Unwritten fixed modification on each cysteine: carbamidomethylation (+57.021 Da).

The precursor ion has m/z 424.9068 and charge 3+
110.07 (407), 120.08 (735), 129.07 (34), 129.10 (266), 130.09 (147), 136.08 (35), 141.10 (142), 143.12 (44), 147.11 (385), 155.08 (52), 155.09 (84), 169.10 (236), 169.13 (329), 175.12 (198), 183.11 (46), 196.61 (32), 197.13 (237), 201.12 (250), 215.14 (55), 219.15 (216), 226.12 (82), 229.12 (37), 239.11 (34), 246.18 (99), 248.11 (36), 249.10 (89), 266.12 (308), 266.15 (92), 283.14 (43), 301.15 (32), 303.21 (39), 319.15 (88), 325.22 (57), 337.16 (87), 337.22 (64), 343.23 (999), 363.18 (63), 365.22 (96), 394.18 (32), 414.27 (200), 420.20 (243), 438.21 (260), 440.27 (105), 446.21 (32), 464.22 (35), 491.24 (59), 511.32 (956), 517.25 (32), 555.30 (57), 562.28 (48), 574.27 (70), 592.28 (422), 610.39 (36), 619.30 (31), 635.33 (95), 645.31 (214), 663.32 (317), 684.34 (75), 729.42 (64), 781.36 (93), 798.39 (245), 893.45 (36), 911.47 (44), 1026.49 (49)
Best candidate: HQATPGAVPAPVK (0.99)
Chemical formula: C57H93N17O16
Monoisotopic mass: 1271.6986 Da
Share of listed intensity explained: 71%
Backbone bonds with an ion: 10 of 12
Species: Spodoptera frugiperda
Neutral mass: 1271.699 Da
Order not fixed by the main ion series: H1-Q2, P5-G6
Matched peaks: H immonium at 110.07, int GA at 129.07, y1-18 at 129.10, y1-17 at 130.09, int PA-28 at 141.10, y1 at 147.11, int PG at 155.08, int PA at 169.10, int VP-28 at 169.13, int VP at 197.13, int PGA at 226.12, y2 at 246.18, b2-18 at 248.11, b2-17 at 249.10, b2 at 266.12, int PAP at 266.15, int QAT-18 at 283.14, int QAT at 301.15, b3-18 at 319.15, y3-18 at 325.22, b3 at 337.16, y3 at 343.23, int VPAP at 365.22, y4 at 414.27, b4-18 at 420.20, b4 at 438.21, y5 at 511.32, b5-18 at 517.25, b6-18 at 574.27, b6 at 592.28, y6 at 610.39, a7 at 635.33, b7-18 at 645.31, b7 at 663.32

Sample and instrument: Species in the dataset: Spodoptera frugiperda and Trichoplusia ni. Sample details: strain: Sf21; material: cells; extract: tryptic peptides, high pH reversed-phase prefractionated; method: MaxQuant Andromeda peak list, HCD FTMS. The sample was digested using trypsin. Charge deconvolution was applied to those fragments whose charge was readable.